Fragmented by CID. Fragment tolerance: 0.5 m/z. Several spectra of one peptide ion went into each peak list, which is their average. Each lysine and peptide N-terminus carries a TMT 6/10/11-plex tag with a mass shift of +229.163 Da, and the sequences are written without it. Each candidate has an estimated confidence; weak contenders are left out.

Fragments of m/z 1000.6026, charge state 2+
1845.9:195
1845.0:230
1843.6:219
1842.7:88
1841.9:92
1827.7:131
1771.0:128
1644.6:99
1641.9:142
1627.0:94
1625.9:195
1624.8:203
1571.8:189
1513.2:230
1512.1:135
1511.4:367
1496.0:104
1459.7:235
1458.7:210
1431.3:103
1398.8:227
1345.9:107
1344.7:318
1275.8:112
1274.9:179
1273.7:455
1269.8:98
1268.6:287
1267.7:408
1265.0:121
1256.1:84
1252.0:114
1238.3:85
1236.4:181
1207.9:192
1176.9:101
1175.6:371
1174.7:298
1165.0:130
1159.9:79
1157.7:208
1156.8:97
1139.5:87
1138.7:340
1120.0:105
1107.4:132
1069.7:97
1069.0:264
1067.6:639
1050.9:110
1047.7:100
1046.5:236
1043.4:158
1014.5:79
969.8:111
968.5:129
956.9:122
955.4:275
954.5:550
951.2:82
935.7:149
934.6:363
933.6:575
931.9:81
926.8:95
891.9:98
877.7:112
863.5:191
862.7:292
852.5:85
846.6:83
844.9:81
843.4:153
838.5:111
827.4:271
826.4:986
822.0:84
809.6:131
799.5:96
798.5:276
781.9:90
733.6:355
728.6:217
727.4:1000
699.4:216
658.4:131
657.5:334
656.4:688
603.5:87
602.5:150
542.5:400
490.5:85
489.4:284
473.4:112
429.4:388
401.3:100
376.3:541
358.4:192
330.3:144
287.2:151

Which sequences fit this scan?
1. GAALNAVQIAEMLLK (confidence 99%)

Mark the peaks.
b1	287.2
a2	330.3
b2 or y1-H2O	358.4
y1	376.3
a3	401.3
b3	429.4
y2	489.4
y2 iso1	490.5
b4	542.5
y3	602.5
b5	656.4
b5 iso1	657.5
a6	699.4
b6	727.4
b6 iso1	728.6
y4	733.6
b7-NH3	809.6
y13++	822.0
b7	826.4
b7 iso1	827.4
y5	862.7
y5 iso1	863.5
y6	933.6
y6 iso1	934.6
b8	954.5
b8 iso1	955.4
y7	1046.5
y7 iso1	1047.7
b9	1067.6
b10	1138.7
y8-NH3	1157.7
y8	1174.7
b11	1267.7
b11 iso1	1268.6
y9	1273.7
y10	1344.7
y10 iso1	1345.9
b12	1398.8
y11	1458.7
y11 iso1	1459.7
y12	1571.8
b14	1624.8
b14 iso1	1625.9